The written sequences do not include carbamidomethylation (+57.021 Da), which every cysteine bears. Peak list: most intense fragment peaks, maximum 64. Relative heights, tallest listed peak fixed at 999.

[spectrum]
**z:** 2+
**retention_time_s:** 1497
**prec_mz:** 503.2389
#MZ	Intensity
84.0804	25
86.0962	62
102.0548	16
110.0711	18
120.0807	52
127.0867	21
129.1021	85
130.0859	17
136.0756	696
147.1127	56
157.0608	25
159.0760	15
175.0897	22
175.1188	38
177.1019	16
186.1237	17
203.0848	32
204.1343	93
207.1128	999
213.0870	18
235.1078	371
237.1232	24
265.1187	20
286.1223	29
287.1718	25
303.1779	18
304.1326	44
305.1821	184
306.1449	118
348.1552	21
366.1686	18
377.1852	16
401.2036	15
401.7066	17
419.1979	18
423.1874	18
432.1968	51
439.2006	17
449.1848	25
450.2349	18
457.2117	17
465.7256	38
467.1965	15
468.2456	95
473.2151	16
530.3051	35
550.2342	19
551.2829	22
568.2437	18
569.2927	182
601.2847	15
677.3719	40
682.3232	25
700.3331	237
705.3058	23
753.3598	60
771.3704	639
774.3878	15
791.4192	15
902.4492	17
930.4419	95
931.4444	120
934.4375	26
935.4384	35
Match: AYAMTYTGK, confident, 99%
Mods: none; Chemical formula: C45H68N10O14S; Monoisotopic mass: 1004.4637 Da; Error: -0.5 ppm; Share of listed intensity explained: 82%; Order taken from the database: none
What each peak is: imm(K-NH3) at 84.08, y1-H2O at 129.10, y1-NH3 at 130.09, imm(Y) at 136.08, y1 at 147.11, TG internal at 159.08, AM-CO internal at 175.09, y2-H2O at 186.12, AM internal at 203.08, y2 at 204.13, a2 at 207.11, b2 at 235.11, TY-CO internal at 237.12, TY internal at 265.12, AMT-H2O internal at 286.12, y3-H2O at 287.17, AMT internal at 304.13, y3 at 305.18, b3 at 306.14, TYT-H2O internal at 348.16, TYT internal at 366.17, y7-H2O^2 at 377.19, TYTG internal at 423.19, y4-H2O at 450.23, YAMT internal at 467.20, y4 at 468.25, y5-H2O at 551.28, y5 at 569.29, y6-H2O at 682.32, y6 at 700.33, y7-H2O at 753.36, y7 at 771.37, y8 at 934.44

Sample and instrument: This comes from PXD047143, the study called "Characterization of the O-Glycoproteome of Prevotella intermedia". organism=Prevotella intermedia ATCC 25611 = DSM 20706. The sample: strain: ATCC 25611. Digested with trypsin. Data acquired on Orbitrap Fusion Lumos.